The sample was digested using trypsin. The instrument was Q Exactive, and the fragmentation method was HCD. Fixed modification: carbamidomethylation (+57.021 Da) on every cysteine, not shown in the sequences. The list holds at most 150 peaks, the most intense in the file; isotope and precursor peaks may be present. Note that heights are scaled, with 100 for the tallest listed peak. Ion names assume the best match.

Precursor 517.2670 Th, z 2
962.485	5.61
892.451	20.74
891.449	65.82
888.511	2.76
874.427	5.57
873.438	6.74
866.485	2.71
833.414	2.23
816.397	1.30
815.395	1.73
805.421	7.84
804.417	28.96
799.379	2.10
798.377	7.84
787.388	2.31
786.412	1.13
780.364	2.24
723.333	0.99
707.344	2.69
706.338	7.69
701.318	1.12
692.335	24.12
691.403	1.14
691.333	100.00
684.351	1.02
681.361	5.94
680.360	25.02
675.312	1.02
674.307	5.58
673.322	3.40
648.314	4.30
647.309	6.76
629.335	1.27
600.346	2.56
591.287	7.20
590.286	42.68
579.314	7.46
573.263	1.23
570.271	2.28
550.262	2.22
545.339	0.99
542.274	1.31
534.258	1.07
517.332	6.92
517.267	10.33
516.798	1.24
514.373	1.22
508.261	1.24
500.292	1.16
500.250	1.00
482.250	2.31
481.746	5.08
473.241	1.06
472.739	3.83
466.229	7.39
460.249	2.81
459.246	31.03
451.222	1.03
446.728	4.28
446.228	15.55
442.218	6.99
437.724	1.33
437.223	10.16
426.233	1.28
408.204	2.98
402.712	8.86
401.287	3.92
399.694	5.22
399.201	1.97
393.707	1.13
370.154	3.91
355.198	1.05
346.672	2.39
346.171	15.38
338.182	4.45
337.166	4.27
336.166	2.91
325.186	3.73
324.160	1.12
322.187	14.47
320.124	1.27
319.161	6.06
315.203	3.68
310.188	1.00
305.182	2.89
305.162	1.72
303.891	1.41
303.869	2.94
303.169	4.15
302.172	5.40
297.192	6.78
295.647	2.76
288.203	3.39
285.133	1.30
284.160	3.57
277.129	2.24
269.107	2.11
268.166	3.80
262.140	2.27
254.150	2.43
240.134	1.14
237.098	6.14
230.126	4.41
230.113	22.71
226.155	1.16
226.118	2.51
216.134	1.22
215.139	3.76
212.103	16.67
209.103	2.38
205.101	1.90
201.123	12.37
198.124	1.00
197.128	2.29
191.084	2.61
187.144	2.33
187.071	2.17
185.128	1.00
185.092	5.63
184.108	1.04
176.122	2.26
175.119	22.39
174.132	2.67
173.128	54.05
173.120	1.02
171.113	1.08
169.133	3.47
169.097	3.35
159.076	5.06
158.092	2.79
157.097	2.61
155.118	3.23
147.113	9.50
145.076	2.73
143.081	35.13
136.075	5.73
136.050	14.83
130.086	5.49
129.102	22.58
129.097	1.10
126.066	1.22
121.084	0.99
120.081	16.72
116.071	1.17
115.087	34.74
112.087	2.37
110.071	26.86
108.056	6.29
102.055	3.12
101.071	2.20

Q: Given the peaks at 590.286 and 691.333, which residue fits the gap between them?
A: Observed 101.047, residue mass 101.048, matched to threonine (T).

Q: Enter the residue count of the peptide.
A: 9 residues long.

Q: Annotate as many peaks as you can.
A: 110.071 = imm. H; 112.087 = imm. R-17; 115.087 = a2; 120.081 = imm. F; 121.084 = imm. F isotope; 143.081 = b2; 158.092 = y1-17; 159.076 = AS internal; 173.128 = SL-28 internal; 174.132 = SL-28 internal isotope; 175.119 = y1; 176.122 = y1 isotope; 187.144 = LT-28 internal; 197.128 = LT-18 internal; 201.123 = SL internal; 212.103 = b3-18; 215.139 = LT internal; 230.113 = b3; 269.107 = MH internal; 284.160 = SLT-18 internal; 285.133 = HF internal; 295.647 = y4(2+); 302.172 = SLT internal; 305.162 = y2-17; 322.187 = y2; 325.186 = b4-18; 337.166 = y5-18(2+); 346.171 = y5(2+); 346.672 = y5(2+) isotope; 370.154 = TMH internal; 393.707 = y6-18(2+); 402.712 = y6(2+); 426.233 = b5-18; 437.223 = y7-18(2+); 437.724 = y7-18(2+) isotope; 442.218 = y3-17; 446.228 = y7(2+); 446.728 = y7(2+) isotope; 459.246 = y3; 460.249 = y3 isotope; 472.739 = y8-18(2+); 473.241 = y8-18(2+) isotope; 481.746 = y8(2+); 482.250 = y8(2+) isotope; 508.261 = parent-18(2+); 517.267 = parent(2+); 573.263 = y4-17; 590.286 = y4; 591.287 = y4 isotope; 673.322 = y5-18; 674.307 = y5-17; 675.312 = y5-17 isotope; 691.333 = y5; 692.335 = y5 isotope; 786.412 = y6-18; 787.388 = y6-17; 804.417 = y6; 805.421 = y6 isotope; 873.438 = y7-18; 874.427 = y7-17; 891.449 = y7; 892.451 = y7 isotope; 962.485 = y8

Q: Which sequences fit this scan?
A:
1) AASLTMHFR, 99%